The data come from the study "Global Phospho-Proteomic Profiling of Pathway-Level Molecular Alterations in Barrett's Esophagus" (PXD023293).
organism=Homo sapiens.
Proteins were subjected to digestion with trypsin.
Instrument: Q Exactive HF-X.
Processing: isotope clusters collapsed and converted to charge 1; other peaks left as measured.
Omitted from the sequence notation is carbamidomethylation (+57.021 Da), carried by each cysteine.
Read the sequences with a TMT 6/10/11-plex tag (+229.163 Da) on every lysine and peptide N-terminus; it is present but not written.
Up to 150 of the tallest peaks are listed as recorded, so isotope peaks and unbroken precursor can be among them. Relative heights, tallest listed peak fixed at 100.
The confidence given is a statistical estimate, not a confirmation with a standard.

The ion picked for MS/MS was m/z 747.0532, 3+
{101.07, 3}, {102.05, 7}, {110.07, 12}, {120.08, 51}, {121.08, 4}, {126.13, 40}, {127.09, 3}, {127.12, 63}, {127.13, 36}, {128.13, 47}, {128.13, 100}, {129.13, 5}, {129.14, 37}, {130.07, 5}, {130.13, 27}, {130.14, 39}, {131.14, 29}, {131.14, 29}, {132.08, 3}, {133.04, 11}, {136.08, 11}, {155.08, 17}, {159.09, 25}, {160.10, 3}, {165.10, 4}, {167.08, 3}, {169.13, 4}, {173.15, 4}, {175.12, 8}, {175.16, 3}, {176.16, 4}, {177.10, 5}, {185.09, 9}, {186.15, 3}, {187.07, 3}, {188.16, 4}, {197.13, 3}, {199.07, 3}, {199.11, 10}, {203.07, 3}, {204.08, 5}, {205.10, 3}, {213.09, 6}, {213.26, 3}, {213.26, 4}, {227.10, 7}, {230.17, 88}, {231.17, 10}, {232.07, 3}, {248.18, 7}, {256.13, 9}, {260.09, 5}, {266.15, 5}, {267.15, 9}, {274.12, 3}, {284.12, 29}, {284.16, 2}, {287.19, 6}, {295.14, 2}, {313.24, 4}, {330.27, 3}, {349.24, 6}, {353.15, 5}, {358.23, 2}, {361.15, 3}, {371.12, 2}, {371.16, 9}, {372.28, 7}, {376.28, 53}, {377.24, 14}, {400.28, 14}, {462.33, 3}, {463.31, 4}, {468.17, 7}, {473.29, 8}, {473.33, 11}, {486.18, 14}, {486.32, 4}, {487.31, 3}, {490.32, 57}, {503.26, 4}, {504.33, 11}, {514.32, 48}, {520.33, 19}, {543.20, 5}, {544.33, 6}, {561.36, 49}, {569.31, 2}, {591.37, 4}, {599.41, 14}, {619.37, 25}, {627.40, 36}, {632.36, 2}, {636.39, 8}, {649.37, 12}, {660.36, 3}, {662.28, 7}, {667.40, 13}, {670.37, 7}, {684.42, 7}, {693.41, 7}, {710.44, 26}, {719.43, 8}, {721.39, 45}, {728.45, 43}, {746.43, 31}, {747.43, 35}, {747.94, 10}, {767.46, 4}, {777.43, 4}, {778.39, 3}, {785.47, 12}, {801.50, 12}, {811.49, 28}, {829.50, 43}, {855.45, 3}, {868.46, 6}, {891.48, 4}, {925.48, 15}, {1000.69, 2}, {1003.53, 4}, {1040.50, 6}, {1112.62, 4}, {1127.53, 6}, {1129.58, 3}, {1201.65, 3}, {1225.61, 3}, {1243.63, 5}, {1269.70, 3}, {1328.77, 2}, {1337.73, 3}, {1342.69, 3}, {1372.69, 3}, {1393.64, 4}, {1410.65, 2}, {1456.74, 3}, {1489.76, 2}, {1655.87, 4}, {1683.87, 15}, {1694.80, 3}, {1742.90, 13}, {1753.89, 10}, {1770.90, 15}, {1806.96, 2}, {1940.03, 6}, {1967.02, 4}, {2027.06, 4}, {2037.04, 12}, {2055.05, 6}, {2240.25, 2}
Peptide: GLNLTTPGESDGFCANK
Confidence in the match: firm, 99%
Runners-up: n/a
Modified residues: only the fixed ones
Chemical formula: C90[13C]8H157N23[15N]2O32S
Precursor mass error: +1.0 ppm
Bonds covered: 14 of 16
Protein: Coronin-7 (CORO7, P57737)
Position in protein: 492-508
Taxon: Homo sapiens
Residues the ladder does not order: P7-E9
Fragment annotation:
102.05,immonium E
120.08,immonium F
121.08,immonium F 13C
126.13,tag reporter
127.09,internal PG-CO
127.12,tag reporter
127.13,tag reporter
128.13,tag reporter
128.13,tag reporter
129.13,tag reporter
129.14,tag reporter
130.13,tag reporter
130.14,tag reporter
131.14,tag reporter
131.14,tag reporter
133.04,immonium C(cam)
155.08,internal PG
177.10,internal GF-CO
187.07,internal GE
199.11,internal TP
203.07,internal SD
204.08,internal CA-CO
205.10,internal GF
230.17,intact tag
231.17,intact tag 13C
232.07,internal CA
256.13,internal TPG
260.09,internal SDG
284.12,internal PGE
287.19,b1
371.16,internal PGES
372.28,a2
376.28,y1
400.28,b2
473.29,y2-NH3
486.18,internal PGESD
486.32,a3
490.32,y2
514.32,b3
543.20,internal PGESDG
544.33,y3-NH3
561.36,y3
599.41,a4
627.40,b4
710.44,b5-H2O
721.39,y4
728.45,b5
801.50,a6
811.49,b6-H2O
829.50,b6
868.46,y5
925.48,y6
1040.50,y7
1112.62,b9
1127.53,y8
1410.65,y11